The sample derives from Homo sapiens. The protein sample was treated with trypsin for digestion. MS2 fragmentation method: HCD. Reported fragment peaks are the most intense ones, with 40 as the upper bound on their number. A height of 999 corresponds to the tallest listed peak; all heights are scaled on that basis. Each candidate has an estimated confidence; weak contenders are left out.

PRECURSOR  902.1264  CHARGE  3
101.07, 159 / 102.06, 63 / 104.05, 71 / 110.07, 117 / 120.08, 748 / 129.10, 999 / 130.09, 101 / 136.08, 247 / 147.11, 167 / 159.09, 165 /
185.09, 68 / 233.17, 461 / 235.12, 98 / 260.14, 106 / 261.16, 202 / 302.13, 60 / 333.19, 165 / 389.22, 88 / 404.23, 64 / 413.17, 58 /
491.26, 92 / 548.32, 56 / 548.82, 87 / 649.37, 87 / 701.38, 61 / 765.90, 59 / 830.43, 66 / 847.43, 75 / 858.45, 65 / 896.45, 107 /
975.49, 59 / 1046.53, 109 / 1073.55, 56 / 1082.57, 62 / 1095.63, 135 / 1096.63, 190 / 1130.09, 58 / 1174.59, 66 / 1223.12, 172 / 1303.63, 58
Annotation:
- y1 +K, 147.11
- y2 +W, 333.19
- y3 +A, 404.23
- y4 +S, 491.26
- y7 +NEL, 847.43
- y8 +Q, 975.49
- y9 +A, 1046.53
- y10 +Q, 1174.59
- y11 +E, 1303.63
- y14++ +DKL, 830.43
- y18++, 1073.55
- y19++ +L, 1130.09
- y21++ +GE, 1223.12
- y22+++ +K, 858.45
- b2 +MK, 260.14
- b12++, 701.38
- b13++ +E, 765.90
- y1-H2O, 129.10
- y1-NH3, 130.09
- prec-NH3+++, 896.45
- imm Q, 101.07
- imm E, 102.06
- imm M, 104.05
- imm W, 159.09
Proposed peptide: MKGELEQTKDKLEQAQNELSAWK
Assignment confidence: firm, 99%
Chemical formula: C116H190N32O40S
Precursor neutral mass: 2703.357 Da
Residues whose order the peaks leave open: G3-E4, E6-K9, D10-L12, N17-L19